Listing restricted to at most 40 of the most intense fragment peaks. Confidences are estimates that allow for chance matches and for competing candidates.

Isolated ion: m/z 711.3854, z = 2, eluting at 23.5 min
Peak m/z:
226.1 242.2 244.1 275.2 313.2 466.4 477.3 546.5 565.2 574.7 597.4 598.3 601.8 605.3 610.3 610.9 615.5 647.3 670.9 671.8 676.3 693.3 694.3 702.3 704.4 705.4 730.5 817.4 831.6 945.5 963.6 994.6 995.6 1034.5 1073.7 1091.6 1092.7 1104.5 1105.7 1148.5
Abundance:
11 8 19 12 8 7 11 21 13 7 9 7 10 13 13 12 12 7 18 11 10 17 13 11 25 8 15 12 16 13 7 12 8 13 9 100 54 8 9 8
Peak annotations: 275.2 is y2 +KK; 615.5 is y5 +QVI; 730.5 is y6 +D; 831.6 is y7 +T; 994.6 is y8 +Y; 1091.6 is y9 +P; 546.5 is y9^2; 610.3 is y10^2 +K; 1034.5 is b9; 597.4 is y5-18; 1073.7 is y9-18; 313.2 is b3-18; 702.3 is precursor-18^2; 995.6 is y8 iso1; 1092.7 is y9 iso1
Candidates:
- SDKPYTDQVIKK: 0.99
Elemental formula: C63H104N16O21
Monoisotopic mass: 1420.7562 Da
Error: +0.0 ppm

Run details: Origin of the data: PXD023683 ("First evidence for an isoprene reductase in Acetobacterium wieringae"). Recorded for this sample: organism: enrichment culture (Acetobacterium wieringae and Comamonas sp.); material: cells; medium: H2/bicarbonate minimal medium; treatment: isoprene; time: 10 days. The peptides come from proteins digested with trypsin. MS/MS on Orbitrap Fusion Lumos, fragmentation by HCD. MS2 resolution: low (0.5 m/z tolerance).